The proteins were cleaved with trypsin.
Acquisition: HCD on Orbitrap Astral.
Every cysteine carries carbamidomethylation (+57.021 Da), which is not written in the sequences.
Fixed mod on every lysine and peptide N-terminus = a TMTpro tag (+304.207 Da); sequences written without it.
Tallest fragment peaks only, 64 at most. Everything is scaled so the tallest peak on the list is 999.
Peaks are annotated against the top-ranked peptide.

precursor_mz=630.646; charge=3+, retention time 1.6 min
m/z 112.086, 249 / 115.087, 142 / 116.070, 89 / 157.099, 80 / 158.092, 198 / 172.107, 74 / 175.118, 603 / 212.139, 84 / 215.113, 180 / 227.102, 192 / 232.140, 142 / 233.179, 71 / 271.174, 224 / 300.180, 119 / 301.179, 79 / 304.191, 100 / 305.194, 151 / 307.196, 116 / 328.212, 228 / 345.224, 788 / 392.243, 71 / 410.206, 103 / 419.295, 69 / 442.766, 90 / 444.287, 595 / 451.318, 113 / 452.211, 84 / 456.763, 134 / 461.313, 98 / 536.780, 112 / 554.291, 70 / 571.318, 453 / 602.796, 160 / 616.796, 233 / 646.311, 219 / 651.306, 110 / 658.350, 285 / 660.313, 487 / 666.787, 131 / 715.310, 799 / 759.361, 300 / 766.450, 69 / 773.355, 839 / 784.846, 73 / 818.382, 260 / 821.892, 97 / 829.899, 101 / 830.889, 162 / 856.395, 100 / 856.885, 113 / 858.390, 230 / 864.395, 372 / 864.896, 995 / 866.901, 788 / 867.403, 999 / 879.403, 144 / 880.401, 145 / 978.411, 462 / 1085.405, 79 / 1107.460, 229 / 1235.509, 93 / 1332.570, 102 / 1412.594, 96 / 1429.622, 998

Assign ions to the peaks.
112.09 Imm-R-NH3, 158.09 y1-NH3, 175.12 y1, 215.11 y2-NH3, 227.10 int(PE), 232.14 y2, 271.17 b2-NH3++, 328.21 b3++, 345.22 y3, 392.24 b4++, 452.21 int(PPQE), 456.76 b5++, 461.31 b1, 536.78 b6++, 554.29 y5-NH3, 571.32 y5, 616.80 b7++, 651.31 b8-H2O++, 658.35 y6, 660.31 b8++, 666.79 y11++, 715.31 y12++, 766.45 b4-NH3, 773.36 b10++, 818.38 y7, 829.90 b11++, 978.41 y8, 1107.46 y9, 1235.51 y10, 1332.57 y11, 1412.59 y12-NH3, 1429.62 y12

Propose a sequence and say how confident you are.
RPPQECCSPELGR (0.99)

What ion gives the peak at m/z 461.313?
m/z 461.313 is identified as b1, representing the first residue (R), charge 1+.

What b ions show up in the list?
b1, b3, b4, b5, b6, b7, b8, b10 and b11.

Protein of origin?
EMILIN-1 (EMILIN1, Q9Y6C2), residues 348 to 360.

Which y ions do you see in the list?
y1, y2, y3, y5, y6, y7, y8, y9, y10, y11 and y12.